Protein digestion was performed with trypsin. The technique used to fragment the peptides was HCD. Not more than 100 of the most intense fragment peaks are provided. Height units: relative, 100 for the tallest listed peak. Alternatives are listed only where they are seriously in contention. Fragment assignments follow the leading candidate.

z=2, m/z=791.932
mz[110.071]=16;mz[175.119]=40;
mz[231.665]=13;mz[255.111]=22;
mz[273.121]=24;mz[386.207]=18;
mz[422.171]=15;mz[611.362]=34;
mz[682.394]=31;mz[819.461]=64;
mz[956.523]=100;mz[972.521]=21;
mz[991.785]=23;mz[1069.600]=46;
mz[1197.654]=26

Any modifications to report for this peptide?
No, nothing to report.

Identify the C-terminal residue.
R (arginine).

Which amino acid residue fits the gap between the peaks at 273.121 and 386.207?
gap=113.086; residue=leucine or isoleucine (L/I); residue mass=113.084

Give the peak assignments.
175.119: y1 +R, 611.362: y5, 682.394: y6 +A, 819.461: y7 +H, 956.523: y8 +H, 1069.600: y9 +I, 1197.654: y10 +Q, 273.121: b3 +GSQ, 386.207: b4 +L, 255.111: b3-H2O, 110.071: immonium H

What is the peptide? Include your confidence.
GSQLQIHHASHLVR
Confidence: very high, 99%
Close rivals: none found